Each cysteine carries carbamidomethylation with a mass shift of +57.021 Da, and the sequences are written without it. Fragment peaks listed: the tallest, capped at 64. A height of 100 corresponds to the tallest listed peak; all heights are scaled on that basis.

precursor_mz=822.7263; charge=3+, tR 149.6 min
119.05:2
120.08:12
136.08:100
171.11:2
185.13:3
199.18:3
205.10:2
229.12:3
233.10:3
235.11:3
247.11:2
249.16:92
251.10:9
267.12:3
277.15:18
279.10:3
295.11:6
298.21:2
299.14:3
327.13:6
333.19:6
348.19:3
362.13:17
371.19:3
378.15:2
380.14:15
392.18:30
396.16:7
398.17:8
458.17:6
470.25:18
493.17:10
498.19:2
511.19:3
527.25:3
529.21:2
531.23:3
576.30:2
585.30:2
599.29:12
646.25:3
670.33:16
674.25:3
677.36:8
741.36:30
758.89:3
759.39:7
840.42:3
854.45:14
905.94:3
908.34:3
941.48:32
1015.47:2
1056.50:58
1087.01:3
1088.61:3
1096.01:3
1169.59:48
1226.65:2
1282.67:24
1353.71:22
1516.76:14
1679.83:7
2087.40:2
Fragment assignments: 136.08 [imm. Y], 185.13 [int. AL], 205.10 [int. TM-CO], 229.12 [int. ID], 233.10 [int. TM], 235.11 [int. YA], 249.16 [a2], 251.10 [int. DY-CO], 267.12 [int. MY-CO], 277.15 [b2], 279.10 [int. DY], 295.11 [int. MY], 298.21 [int. ALL], 299.14 [int. YY-CO], 327.13 [int. YY], 333.19 [y3], 348.19 [int. YAL], 362.13 [int. DYT-H2O], 371.19 [y7^2], 378.15 [int. YTM-H2O], 380.14 [int. DYT], 392.18 [b3], 396.16 [int. YTM], 398.17 [int. YYA], 458.17 [int. MYY], 470.25 [y4], 511.19 [int. DYTM], 529.21 [int. MYYA], 585.30 [y11^2], 599.29 [y5], 670.33 [y6], 677.36 [y13^2], 741.36 [y7], 758.89 [y14^2], 840.42 [y15^2], 854.45 [y8], 905.94 [y16^2], 941.48 [y9], 1056.50 [y10], 1169.59 [y11], 1282.67 [y12], 1353.71 [y13], 1516.76 [y14], 1679.83 [y15]
Proposed peptide: YIDYTMYYALLDSLAAEHSAR (confidence 0.99)
Formula: C112H164N26O35S | Mass error: -0.1 ppm | Matched intensity: 90% | Bond coverage: 16 of 20 | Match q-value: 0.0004 | Neutral mass: 2465.157 Da | Residues the ladder does not order: Y1-I2, Y4-T5, S19-R21

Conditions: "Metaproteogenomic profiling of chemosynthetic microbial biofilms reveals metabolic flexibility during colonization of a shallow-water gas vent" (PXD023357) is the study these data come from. Metaproteogenomic study of filamentous chemosynthetic microbial biofilms at a shallow-water CO2/H2S gas vent, comparing a young biofilm (grown 4 days on glass slides) with an established filament community on rocks. One sample of each stage was analysed by label-free metaproteomics, with metagenomes used for protein identification. The sample: organism: microbial mat metagenome (Epsilon- and Gammaproteobacteria); material: filamentous microbial biofilm; setting: shallow-water marine gas vent, about 3 m depth; extract: total protein, Laemmli buffer and urea, in-gel trypsin digest; method: label-free nanoLC-MS/MS, C18, Q Exactive HF, data-dependent acquisition. The protease used was trypsin.